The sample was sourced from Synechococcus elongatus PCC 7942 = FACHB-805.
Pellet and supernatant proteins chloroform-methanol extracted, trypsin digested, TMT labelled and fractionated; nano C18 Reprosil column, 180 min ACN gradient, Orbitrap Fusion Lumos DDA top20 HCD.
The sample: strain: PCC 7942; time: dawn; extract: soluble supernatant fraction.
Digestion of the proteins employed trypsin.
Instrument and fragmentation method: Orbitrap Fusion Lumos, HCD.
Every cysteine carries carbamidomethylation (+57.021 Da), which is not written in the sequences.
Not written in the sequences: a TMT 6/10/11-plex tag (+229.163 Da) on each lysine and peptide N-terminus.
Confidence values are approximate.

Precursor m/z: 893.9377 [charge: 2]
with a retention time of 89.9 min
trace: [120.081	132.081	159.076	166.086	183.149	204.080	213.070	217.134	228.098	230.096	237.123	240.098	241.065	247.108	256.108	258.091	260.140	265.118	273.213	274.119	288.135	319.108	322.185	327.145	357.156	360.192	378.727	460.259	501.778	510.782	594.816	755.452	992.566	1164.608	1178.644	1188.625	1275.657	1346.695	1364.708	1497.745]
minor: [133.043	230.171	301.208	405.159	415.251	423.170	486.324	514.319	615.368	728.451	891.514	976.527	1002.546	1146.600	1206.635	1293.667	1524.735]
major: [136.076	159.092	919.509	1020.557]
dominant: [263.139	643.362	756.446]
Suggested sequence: ANVEIYTWSACPF
Chance of being right: 0.99
Other possibilities: nothing close
Modifications: only the fixed ones
Molecular formula: C80[13C]4H120N17[15N]O23S
Monoisotopic mass: 1785.8599 Da
Share of listed intensity explained: 89%
Backbone bonds with an ion: 12 of 12
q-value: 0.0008
Source protein: Glutaredoxin (Synpcc7942_2323, Q31KR6)
Taxon: Synechococcus elongatus
Observed mass: 1785.861 Da
Termini: one end was not made by the enzyme
Residues the ladder does not order: none
Ions assigned:
- 166.086: y1
- 263.139: y2
- 423.170: y3
- 301.208: b1
- 415.251: b2
- 514.319: b3
- 643.362: b4
- 756.446: b5
- 919.509: b6
- 1020.557: b7
- 1206.635: b8
- 1293.667: b9
- 1364.708: b10
- 1524.735: b11
- 405.159: y3-H2O
- 1002.546: b7-H2O
- 1188.625: b8-H2O
- 1275.657: b9-H2O
- 1346.695: b10-H2O
- 273.213: a1
- 486.324: a3
- 615.368: a4
- 728.451: a5
- 891.514: a6
- 992.566: a7
- 1178.644: a8
- 159.076: int(SA)
- 230.096: int(CP-CO)
- 237.123: int(YT-CO)
- 247.108: int(YT-H2O)
- 256.108: int(WS-H2O)
- 258.091: int(CP)
- 260.140: int(TW-CO)
- 265.118: int(YT)
- 274.119: int(WS)
- 288.135: int(TW)
- 319.108: int(SAC)
- 120.081: imm(F)
- 133.043: imm(C(cam))
- 136.076: imm(Y)
- 159.092: imm(W)
- 230.171: cleaved tag